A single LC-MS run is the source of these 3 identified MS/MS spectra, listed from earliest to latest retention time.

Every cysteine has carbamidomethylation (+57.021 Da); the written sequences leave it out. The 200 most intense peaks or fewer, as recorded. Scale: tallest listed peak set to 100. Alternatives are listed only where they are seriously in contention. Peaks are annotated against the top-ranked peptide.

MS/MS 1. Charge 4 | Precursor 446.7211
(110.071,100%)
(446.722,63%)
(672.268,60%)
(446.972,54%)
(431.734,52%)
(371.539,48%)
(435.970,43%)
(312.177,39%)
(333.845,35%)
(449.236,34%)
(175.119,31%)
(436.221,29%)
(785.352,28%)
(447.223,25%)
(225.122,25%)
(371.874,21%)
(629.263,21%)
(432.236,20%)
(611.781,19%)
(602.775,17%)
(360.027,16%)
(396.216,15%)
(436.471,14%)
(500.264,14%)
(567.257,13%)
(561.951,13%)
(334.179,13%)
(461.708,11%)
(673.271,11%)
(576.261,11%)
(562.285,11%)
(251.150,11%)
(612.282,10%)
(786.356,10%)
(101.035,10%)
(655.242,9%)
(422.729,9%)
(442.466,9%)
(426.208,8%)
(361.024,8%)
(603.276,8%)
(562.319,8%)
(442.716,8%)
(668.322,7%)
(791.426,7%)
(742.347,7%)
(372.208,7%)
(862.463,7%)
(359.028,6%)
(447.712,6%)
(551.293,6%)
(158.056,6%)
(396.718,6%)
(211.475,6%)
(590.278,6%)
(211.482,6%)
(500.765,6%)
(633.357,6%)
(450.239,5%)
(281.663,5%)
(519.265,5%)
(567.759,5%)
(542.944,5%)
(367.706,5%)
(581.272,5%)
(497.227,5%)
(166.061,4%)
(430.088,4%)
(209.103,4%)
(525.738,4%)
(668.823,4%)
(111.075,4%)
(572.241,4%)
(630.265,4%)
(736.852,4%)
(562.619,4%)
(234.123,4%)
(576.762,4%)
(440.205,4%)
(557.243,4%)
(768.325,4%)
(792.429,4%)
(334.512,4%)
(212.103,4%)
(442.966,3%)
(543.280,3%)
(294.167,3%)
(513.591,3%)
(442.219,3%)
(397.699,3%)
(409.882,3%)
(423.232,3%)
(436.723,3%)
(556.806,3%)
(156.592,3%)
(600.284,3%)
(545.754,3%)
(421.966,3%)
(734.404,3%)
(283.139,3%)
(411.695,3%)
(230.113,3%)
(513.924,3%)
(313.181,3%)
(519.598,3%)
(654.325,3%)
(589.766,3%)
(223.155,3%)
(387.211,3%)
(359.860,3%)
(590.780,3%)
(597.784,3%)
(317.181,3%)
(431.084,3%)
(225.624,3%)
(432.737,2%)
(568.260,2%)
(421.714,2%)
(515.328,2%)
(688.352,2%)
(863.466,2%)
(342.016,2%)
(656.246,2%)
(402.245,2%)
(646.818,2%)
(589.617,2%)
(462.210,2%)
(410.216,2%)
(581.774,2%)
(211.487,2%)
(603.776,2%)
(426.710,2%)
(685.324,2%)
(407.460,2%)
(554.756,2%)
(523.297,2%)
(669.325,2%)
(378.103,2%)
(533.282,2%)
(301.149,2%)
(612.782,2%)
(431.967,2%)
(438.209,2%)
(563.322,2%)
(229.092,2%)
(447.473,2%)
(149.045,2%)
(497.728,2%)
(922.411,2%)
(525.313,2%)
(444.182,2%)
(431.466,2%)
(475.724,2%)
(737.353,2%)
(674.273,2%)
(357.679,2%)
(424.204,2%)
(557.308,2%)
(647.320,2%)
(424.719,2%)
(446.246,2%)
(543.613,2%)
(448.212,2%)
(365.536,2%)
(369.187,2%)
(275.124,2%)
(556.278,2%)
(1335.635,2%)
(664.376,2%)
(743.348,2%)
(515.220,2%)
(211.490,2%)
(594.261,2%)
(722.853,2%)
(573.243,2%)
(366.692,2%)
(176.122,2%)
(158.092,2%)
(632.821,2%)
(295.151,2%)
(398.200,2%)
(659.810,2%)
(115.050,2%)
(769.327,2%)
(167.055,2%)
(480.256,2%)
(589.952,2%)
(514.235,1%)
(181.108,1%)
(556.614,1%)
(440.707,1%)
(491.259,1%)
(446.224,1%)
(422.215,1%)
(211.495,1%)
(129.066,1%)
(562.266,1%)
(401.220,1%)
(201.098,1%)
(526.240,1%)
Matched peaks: 175.119 -> y1 | 312.177 -> y2 | 156.592 -> y2++ | 449.236 -> y3 | 225.122 -> y3++ | 562.319 -> y4 | 281.663 -> y4++ | 633.357 -> y5 | 317.181 -> y5++ | 734.404 -> y6 | 367.706 -> y6++ | 791.426 -> y7 | 396.216 -> y7++ | 862.463 -> y8 | 431.734 -> y8++ | 500.264 -> y9++ | 333.845 -> y9+++ | 556.806 -> y10++ | 371.539 -> y10+++ | 409.882 -> y11+++ | 519.265 -> y14+++ | 542.944 -> y15+++ | 407.460 -> y15++++ | 561.951 -> y16+++ | 421.714 -> y16++++ | 101.035 -> b1 | 158.056 -> b2 | 229.092 -> b3 | 442.219 -> b5 | 557.243 -> b6 | 672.268 -> b7 | 785.352 -> b8 | 922.411 -> b9 | 461.708 -> b9++ | 497.227 -> b10++ | 525.738 -> b11++ | 576.261 -> b12++ | 611.781 -> b13++ | 1335.635 -> b14 | 668.322 -> b14++ | 736.852 -> b15++ | 158.092 -> y1-NH3 | 294.167 -> y2-H2O | 295.151 -> y2-NH3 | 387.211 -> y7-H2O++ | 422.729 -> y8-H2O++ | 491.259 -> y9-H2O++ | 424.204 -> b5-H2O | 655.242 -> b7-NH3 | 768.325 -> b8-NH3 | 567.257 -> b12-H2O++ | 602.775 -> b13-H2O++ | 659.810 -> b14-NH3++ | 201.098 -> a3 | 442.466 -> parent-NH3++++ | 446.722 -> parent++++ | 129.066 -> GA internal | 181.108 -> HA-CO internal | 209.103 -> HA internal | 212.103 -> AGT-H2O internal | 223.155 -> LH-CO internal | 230.113 -> AGT internal | 251.150 -> LH internal | 275.124 -> HH internal | 301.149 -> AGTA internal | 423.232 -> TALH internal | 444.182 -> GRDD internal | 110.071 -> immonium H | 111.075 -> immonium H M+1 | 176.122 -> y1 M+1 | 225.624 -> y3++ M+1 | 313.181 -> y2 M+1 | 334.179 -> y9+++ M+1 | 334.512 -> y9+++ M+2 | 371.874 -> y10+++ M+1 | 372.208 -> y10+++ M+2 | 396.718 -> y7++ M+1 | 410.216 -> y11+++ M+1 | 421.966 -> y16++++ M+1 | 422.215 -> y16++++ M+2 | 432.236 -> y8++ M+1 | 432.737 -> y8++ M+2 | 442.716 -> parent-NH3++++ M+1 | 442.966 -> parent-NH3++++ M+2 | 446.972 -> parent++++ M+1 | 447.223 -> parent++++ M+2 | 447.473 -> parent++++ M+3 | 450.239 -> y3 M+1 | 462.210 -> b9++ M+1 | 497.728 -> b10++ M+1 | 500.765 -> y9++ M+1 | 519.598 -> y14+++ M+1 | 526.240 -> b11++ M+1 | 543.280 -> y15+++ M+1 | 543.613 -> y15+++ M+2 | 557.308 -> y10++ M+1 | 562.285 -> y16+++ M+1 | 562.619 -> y16+++ M+2 | 563.322 -> y4 M+1 | 567.759 -> b12-H2O++ M+1 | 568.260 -> b12-H2O++ M+2 | 576.762 -> b12++ M+1 | 603.276 -> b13-H2O++ M+1 | 603.776 -> b13-H2O++ M+2 | 612.282 -> b13++ M+1 | 612.782 -> b13++ M+2 | 656.246 -> b7-NH3 M+1 | 668.823 -> b14++ M+1 | 669.325 -> b14++ M+2 | 673.271 -> b7 M+1 | 674.273 -> b7 M+2 | 737.353 -> b15++ M+1 | 769.327 -> b8-NH3 M+1 | 786.356 -> b8 M+1 | 792.429 -> y7 M+1 | 863.466 -> y8 M+1
Shortlist:
  (carb)-GGAGRDDLHAGTALHHR	near certain
Elemental formula: C72H114N30O24
Monoisotopic mass: 1782.8622 Da
Precursor error: -3.9 ppm
Share of listed intensity explained: 77%
From protein: POU domain, class 3, transcription factor 3 (POU3F3, P20264)

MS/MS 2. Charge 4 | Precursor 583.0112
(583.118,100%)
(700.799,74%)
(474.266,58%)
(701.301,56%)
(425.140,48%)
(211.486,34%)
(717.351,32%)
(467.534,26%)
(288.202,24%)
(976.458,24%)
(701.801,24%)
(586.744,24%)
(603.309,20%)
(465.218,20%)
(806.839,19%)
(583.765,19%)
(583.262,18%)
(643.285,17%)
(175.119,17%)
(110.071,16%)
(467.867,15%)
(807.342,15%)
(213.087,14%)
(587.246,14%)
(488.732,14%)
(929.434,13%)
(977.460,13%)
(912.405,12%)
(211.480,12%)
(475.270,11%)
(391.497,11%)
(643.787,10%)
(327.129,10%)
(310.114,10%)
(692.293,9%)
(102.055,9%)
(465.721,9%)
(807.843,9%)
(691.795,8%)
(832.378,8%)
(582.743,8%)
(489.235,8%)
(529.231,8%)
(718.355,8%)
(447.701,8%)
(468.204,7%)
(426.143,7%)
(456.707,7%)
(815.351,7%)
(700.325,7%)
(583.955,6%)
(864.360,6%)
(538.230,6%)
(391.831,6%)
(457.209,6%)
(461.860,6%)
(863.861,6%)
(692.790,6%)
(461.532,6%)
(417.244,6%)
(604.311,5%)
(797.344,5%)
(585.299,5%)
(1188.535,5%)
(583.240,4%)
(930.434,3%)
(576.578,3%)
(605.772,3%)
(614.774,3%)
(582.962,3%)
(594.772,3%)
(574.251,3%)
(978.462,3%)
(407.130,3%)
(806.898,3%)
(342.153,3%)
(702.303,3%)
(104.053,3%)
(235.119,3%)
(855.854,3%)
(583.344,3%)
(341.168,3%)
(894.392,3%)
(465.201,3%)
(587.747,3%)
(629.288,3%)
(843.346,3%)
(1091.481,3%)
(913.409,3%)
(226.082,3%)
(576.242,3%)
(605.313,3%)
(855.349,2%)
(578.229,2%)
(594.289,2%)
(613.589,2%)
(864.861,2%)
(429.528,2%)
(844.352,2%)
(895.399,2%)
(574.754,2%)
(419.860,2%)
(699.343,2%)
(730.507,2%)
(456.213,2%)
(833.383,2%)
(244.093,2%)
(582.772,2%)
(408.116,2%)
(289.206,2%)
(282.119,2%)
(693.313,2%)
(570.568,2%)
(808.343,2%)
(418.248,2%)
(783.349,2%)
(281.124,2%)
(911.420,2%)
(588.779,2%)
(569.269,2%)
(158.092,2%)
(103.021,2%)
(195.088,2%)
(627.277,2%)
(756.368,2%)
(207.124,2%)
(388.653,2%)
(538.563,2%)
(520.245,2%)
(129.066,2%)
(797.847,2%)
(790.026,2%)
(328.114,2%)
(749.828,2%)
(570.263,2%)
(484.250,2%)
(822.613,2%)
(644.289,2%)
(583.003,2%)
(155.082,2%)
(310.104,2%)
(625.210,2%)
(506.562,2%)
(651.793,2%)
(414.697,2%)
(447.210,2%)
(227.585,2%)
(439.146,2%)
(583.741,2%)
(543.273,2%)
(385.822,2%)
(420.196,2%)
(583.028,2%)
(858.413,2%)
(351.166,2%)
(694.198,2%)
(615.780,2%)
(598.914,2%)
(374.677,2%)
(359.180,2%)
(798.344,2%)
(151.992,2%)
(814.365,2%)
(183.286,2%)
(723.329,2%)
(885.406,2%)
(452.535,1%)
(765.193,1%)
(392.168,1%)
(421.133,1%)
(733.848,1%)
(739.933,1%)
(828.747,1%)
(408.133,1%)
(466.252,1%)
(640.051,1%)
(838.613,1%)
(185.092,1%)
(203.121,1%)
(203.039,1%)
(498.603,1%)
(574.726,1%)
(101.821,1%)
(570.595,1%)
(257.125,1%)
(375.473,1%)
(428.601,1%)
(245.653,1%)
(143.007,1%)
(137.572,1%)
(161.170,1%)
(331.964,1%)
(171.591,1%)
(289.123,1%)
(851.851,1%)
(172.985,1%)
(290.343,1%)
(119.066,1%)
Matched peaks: 175.119 -> y1 | 288.202 -> y2 | 417.244 -> y3 | 474.266 -> y4 | 603.309 -> y5 | 717.351 -> y6 | 359.180 -> y6++ | 832.378 -> y7 | 929.434 -> y8 | 465.218 -> y8++ | 310.114 -> b3 | 425.140 -> b4 | 465.201 -> b9++ | 529.231 -> b10++ | 586.744 -> b11++ | 391.497 -> b11+++ | 643.285 -> b12++ | 700.799 -> b13++ | 467.534 -> b13+++ | 806.839 -> b15++ | 538.230 -> b15+++ | 863.861 -> b16++ | 576.242 -> b16+++ | 158.092 -> y1-NH3 | 585.299 -> y5-H2O | 699.343 -> y6-H2O | 700.325 -> y6-NH3 | 814.365 -> y7-H2O | 815.351 -> y7-NH3 | 911.420 -> y8-H2O | 912.405 -> y8-NH3 | 456.213 -> y8-H2O++ | 456.707 -> y8-NH3++ | 570.263 -> y10-H2O++ | 407.130 -> b4-H2O | 408.116 -> b4-NH3 | 578.229 -> b11-NH3++ | 691.795 -> b13-H2O++ | 855.349 -> b16-NH3++ | 282.119 -> a3 | 155.082 -> PG internal | 185.092 -> DP-CO internal | 195.088 -> GH internal | 213.087 -> DP internal | 244.093 -> QD internal | 327.129 -> PDN internal | 328.114 -> DPD internal | 102.055 -> immonium E | 110.071 -> immonium H | 289.206 -> y2 M+1 | 391.831 -> b11+++ M+1 | 392.168 -> b11+++ M+2 | 408.133 -> b4-H2O M+1 | 418.248 -> y3 M+1 | 426.143 -> b4 M+1 | 457.209 -> y8-NH3++ M+1 | 465.721 -> y8++ M+1 | 467.867 -> b13+++ M+1 | 468.204 -> b13+++ M+2 | 475.270 -> y4 M+1 | 538.563 -> b15+++ M+1 | 576.578 -> b16+++ M+1 | 587.246 -> b11++ M+1 | 587.747 -> b11++ M+2 | 604.311 -> y5 M+1 | 605.313 -> y5 M+2 | 643.787 -> b12++ M+1 | 644.289 -> b12++ M+2 | 692.293 -> b13-H2O++ M+1 | 692.790 -> b13-H2O++ M+2 | 701.301 -> b13++ M+1 | 701.801 -> b13++ M+2 | 702.303 -> b13++ M+3 | 718.355 -> y6 M+1 | 807.342 -> b15++ M+1 | 807.843 -> b15++ M+2 | 808.343 -> b15++ M+3 | 833.383 -> y7 M+1 | 855.854 -> b16-NH3++ M+1 | 864.360 -> b16++ M+1 | 864.861 -> b16++ M+2 | 913.409 -> y8-NH3 M+1 | 930.434 -> y8 M+1
Shortlist:
  N(deam)GHDPGRGHQDLDPDNEGELR	near certain
Elemental formula: C93H141N33O38
Monoisotopic mass: 2328.0115 Da
Precursor error: +1.8 ppm
Share of listed intensity explained: 64%
From protein: Zinc transporter ZIP10 (SLC39A10, Q9ULF5)

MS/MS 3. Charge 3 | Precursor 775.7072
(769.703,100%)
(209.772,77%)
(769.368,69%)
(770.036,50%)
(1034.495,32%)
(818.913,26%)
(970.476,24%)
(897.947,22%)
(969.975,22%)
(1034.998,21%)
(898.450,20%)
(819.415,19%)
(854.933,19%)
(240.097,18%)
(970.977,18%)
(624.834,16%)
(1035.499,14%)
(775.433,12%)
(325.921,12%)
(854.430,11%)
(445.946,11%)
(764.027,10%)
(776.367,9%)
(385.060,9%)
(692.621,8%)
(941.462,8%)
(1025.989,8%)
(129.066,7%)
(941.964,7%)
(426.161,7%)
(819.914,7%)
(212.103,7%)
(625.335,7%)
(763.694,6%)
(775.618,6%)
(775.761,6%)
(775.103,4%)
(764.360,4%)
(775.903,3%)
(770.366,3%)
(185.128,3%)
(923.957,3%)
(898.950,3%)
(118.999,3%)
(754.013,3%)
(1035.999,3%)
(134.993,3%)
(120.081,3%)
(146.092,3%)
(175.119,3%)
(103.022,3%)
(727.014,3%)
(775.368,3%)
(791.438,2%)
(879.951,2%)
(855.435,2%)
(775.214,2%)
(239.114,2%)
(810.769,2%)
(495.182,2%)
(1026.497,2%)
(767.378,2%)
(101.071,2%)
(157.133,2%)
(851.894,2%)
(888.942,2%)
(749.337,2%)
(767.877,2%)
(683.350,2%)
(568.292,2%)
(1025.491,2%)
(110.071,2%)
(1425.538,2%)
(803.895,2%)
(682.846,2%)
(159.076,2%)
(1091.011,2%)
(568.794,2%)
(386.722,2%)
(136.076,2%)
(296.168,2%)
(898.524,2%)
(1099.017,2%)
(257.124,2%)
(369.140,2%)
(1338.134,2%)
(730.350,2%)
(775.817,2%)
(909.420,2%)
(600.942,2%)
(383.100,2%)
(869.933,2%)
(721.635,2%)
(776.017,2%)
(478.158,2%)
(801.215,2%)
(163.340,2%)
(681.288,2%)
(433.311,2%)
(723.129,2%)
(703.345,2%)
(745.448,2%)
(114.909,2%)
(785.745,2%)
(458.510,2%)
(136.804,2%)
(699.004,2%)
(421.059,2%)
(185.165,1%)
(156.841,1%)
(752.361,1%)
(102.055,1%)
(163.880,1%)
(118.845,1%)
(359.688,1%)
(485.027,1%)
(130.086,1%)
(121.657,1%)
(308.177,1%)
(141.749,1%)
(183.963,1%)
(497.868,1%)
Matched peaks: 175.119 -> y1 | 568.292 -> y9++ | 624.834 -> y10++ | 818.913 -> y14++ | 854.430 -> y15++ | 897.947 -> y16++ | 941.462 -> y17++ | 969.975 -> y18++ | 1034.495 -> y19++ | 257.124 -> b2 | 888.942 -> y16-H2O++ | 1025.491 -> y19-H2O++ | 1025.989 -> y19-NH3++ | 239.114 -> b2-H2O | 240.097 -> b2-NH3 | 369.140 -> b3-NH3 | 426.161 -> b4-NH3 | 101.071 -> a1 | 769.368 -> parent-H2O+++ | 775.368 -> parent+++ | 159.076 -> SA internal | 102.055 -> immonium E | 120.081 -> immonium F | 568.794 -> y9++ M+1 | 625.335 -> y10++ M+1 | 769.703 -> parent-H2O+++ M+1 | 770.036 -> parent-H2O+++ M+2 | 770.366 -> parent-H2O+++ M+3 | 819.415 -> y14++ M+1 | 819.914 -> y14++ M+2 | 854.933 -> y15++ M+1 | 855.435 -> y15++ M+2 | 898.450 -> y16++ M+1 | 898.950 -> y16++ M+2 | 941.964 -> y17++ M+1 | 970.476 -> y18++ M+1 | 970.977 -> y18++ M+2 | 1026.497 -> y19-NH3++ M+1 | 1034.998 -> y19++ M+1 | 1035.499 -> y19++ M+2 | 1035.999 -> y19++ M+3
Shortlist:
  QQEGSSASSVDLGQMFINNRR isolated at M+1	very likely
Elemental formula: C94H154N32O35S
Monoisotopic mass: 2323.0975 Da
Share of listed intensity explained: 65%
From protein: MAX gene-associated protein (MGA, Q8IWI9)

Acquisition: Sample source (organism): Homo sapiens. Conditions of this sample: strain: U2OS; material: cells; extract: SUMO-modified peptides enriched; method: Q Exactive HF, unfractionated; fraction: unfractionated. Proteins were cut into peptides with trypsin. Precursors were fragmented using HCD.